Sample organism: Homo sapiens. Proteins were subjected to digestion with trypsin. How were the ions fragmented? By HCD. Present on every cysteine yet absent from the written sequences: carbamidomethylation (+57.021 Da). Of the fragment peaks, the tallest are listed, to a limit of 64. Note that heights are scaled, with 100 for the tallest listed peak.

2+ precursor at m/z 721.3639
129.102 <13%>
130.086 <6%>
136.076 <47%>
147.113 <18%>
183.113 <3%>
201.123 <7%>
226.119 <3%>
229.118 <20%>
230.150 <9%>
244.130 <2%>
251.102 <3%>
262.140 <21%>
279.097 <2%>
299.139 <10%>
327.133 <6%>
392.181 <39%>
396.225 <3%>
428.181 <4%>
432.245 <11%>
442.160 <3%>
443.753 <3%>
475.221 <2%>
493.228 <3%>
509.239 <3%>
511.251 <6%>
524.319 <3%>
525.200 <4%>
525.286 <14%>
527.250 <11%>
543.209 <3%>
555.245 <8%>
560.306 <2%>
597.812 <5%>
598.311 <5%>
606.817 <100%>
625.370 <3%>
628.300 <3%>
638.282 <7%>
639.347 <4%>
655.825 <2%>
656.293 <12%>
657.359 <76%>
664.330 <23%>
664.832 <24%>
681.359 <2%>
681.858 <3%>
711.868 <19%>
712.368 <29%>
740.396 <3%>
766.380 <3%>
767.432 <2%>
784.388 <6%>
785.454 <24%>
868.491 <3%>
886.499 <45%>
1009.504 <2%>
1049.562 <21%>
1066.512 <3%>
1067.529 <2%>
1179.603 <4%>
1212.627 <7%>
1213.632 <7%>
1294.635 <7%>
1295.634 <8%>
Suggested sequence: LDYYTKPQGLDK isolated at M+1
Conf.: strong
Competing matches: none
Molecular formula: C66H101N15O21
Theoretical neutral mass: 1439.7296 Da
Matched intensity: 95%
Backbone bonds with an ion: 11 of 11
Precursor neutral mass: 1440.713 Da (M+1 peak)
Marked peaks: y1-H2O at 129.102, y1-NH3 at 130.086, immonium Y at 136.076, y1 at 147.113, a2 at 201.123, internal PQ at 226.119, b2 at 229.118, internal TK at 230.150, y2-H2O at 244.130, internal DY-CO at 251.102, y2 at 262.140, internal DY at 279.097, internal YY-CO at 299.139, internal YY at 327.133, b3 at 392.181, internal PQGL at 396.225, internal YYT at 428.181, y4 at 432.245, internal DYY at 442.160, y8++ at 443.753, internal PQGLD at 511.251, y9++ at 525.286, a4 at 527.250, internal DYYT at 543.209, b4 at 555.245, y5 at 560.306, y10-H2O++ at 597.812, y10-H2O++ M+1 at 598.311, y10++ at 606.817, a5 at 628.300, b5-H2O at 638.282, y6-H2O at 639.347, b5 at 656.293, y6 at 657.359, y11++ at 664.330, y11++ M+1 at 664.832, prec-H2O++ at 711.868, prec-H2O++ M+1 at 712.368, b6-H2O at 766.380, b6 at 784.388, y7 at 785.454, y8-H2O at 868.491, y8 at 886.499, b8 at 1009.504, y9 at 1049.562, b9 at 1066.512, b10 at 1179.603, y10 at 1212.627, y10 M+1 at 1213.632, b11 at 1294.635, b11 M+1 at 1295.634